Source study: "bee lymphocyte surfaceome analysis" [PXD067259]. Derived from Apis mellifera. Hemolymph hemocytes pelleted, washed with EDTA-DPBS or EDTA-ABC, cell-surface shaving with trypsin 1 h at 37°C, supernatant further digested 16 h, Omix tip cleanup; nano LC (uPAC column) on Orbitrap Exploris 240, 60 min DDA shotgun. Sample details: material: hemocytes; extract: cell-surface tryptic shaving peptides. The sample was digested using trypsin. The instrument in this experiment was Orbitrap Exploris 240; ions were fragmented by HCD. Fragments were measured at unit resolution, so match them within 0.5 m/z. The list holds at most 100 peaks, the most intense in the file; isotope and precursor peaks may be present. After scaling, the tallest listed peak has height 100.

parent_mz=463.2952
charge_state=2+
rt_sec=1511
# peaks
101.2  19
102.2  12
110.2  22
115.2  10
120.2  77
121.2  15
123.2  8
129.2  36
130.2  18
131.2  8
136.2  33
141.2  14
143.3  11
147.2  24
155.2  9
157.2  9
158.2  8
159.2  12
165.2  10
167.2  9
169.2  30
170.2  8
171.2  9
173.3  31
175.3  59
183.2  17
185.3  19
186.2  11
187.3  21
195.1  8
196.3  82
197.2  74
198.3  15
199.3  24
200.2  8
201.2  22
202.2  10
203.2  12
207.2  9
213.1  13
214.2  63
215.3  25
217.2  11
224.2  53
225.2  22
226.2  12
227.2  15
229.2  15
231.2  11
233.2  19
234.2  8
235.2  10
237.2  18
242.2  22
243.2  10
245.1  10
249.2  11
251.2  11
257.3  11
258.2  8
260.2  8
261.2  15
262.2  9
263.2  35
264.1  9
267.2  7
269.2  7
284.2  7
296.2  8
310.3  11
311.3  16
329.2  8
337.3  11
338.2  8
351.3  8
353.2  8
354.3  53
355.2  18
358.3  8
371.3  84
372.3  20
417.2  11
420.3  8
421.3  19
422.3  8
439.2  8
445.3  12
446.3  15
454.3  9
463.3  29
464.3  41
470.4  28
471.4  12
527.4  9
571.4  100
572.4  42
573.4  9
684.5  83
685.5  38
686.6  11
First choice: QLITVPVR
How sure: 0.99
Theoretical neutral mass: 924.5757 Da
Precursor error: +0.2 ppm
Protein: Secapin-3 (H9KB88)
Location: 91-98
Stretches of unproven order: Q1-L2, P6-V7
Labelled peaks: 101.2: a1+, 157.2: y1-H2O+, 175.3: y1+, 214.2: a2+, 224.2: b2-H2O+, 242.2: b2+, 257.3: y2-NH3+, 337.3: b3-H2O+, 371.3: y3+, 372.3: y3+ isotope, 454.3: p-H2O++, 470.4: y4+, 471.4: y4+ isotope, 571.4: y5+, 572.4: y5+ isotope, 684.5: y6+, 685.5: y6+ isotope